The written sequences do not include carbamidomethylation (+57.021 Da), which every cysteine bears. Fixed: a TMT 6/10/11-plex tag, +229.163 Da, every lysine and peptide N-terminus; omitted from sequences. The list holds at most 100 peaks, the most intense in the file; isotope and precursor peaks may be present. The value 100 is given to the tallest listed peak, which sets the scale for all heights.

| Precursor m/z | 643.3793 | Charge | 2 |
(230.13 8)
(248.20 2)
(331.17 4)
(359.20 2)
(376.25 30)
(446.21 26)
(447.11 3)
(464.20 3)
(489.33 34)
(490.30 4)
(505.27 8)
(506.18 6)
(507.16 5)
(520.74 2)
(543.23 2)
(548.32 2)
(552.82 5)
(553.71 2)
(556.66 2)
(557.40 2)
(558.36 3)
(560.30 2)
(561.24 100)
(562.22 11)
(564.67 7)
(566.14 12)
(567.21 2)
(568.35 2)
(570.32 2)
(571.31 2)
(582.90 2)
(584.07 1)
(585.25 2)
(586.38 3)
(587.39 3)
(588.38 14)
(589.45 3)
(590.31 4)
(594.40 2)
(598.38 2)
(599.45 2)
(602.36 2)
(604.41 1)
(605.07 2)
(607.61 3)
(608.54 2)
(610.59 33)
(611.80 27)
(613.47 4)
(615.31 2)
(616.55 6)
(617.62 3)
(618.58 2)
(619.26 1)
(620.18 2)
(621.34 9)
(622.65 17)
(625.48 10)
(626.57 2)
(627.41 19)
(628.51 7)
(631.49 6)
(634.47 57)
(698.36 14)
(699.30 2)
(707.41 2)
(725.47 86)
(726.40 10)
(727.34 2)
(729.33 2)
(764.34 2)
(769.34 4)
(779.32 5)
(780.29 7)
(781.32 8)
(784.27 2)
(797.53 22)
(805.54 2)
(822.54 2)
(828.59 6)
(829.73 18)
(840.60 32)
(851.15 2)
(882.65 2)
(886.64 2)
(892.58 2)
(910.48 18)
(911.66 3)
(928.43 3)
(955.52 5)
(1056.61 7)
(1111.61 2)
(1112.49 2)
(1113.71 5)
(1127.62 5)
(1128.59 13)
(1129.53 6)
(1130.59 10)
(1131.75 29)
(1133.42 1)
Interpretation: TDDHVIK
Probability: 99%
Close rivals: n/a
Mods: only the fixed ones
Formula: C51[13C]8H98N12[15N]2O17
Theoretical neutral mass: 1284.7443 Da
Precursor mass error: -0.2 ppm
Explained intensity: 55%
Bond coverage: 6 of 6
Neutral mass: 1284.744 Da
Order taken from the database: none
Peaks accounted for: 331.17 b1; 376.25 y1; 446.21 b2; 447.11 b2 M+1; 489.33 y2; 490.30 y2 M+1; 543.23 b3-H2O; 561.24 b3; 562.22 b3 M+1; 571.31 y3-NH3; 588.38 y3; 589.45 y3 M+1; 634.47 p-H2O 2+; 698.36 b4; 699.30 b4 M+1; 725.47 y4; 726.40 y4 M+1; 769.34 a5; 779.32 b5-H2O; 797.53 b5; 822.54 y5-H2O; 840.60 y5; 910.48 b6; 911.66 b6 M+1; 955.52 y6

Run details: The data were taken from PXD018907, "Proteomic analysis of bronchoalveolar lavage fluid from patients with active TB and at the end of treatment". Sample from Homo sapiens. Sample conditions: material: bronchoalveolar lavage fluid supernatant; mixed groups: active TB pretreatment and end of treatment in one TMT set; extract: albumin and IgG depleted, C18 StageTip fractionated peptides; fraction: fraction 3. Peptides were generated by digestion with trypsin. Note that the data were acquired on Orbitrap Fusion Lumos with CID fragmentation. MS2 resolution: low (0.5 m/z tolerance).